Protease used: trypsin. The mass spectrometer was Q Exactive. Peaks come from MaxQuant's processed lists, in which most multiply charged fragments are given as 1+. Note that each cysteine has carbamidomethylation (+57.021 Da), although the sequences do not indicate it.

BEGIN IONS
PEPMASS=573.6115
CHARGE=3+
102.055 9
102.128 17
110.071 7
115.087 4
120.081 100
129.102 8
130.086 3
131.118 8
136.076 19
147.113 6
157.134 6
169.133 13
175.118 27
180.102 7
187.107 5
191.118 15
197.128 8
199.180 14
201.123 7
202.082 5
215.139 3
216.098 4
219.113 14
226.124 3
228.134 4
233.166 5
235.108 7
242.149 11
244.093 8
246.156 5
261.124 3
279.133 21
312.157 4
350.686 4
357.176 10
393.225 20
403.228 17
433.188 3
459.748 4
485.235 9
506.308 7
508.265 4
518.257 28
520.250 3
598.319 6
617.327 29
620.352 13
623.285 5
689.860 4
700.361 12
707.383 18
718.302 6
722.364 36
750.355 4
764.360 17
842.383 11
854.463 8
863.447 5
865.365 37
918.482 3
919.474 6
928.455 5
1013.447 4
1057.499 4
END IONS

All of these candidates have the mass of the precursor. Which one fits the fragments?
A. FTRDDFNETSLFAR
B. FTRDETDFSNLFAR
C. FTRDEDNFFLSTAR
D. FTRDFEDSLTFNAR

Answer: B, FTRDETDFSNLFAR.

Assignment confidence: 99%
Peak labels:
imm. F 120.081
b7 865.365
y1 175.118
y3 393.225
y6 707.383
y5 620.352
imm. E 102.055
y4 506.308
y2 246.156
b7²⁺ 433.188
b4 520.250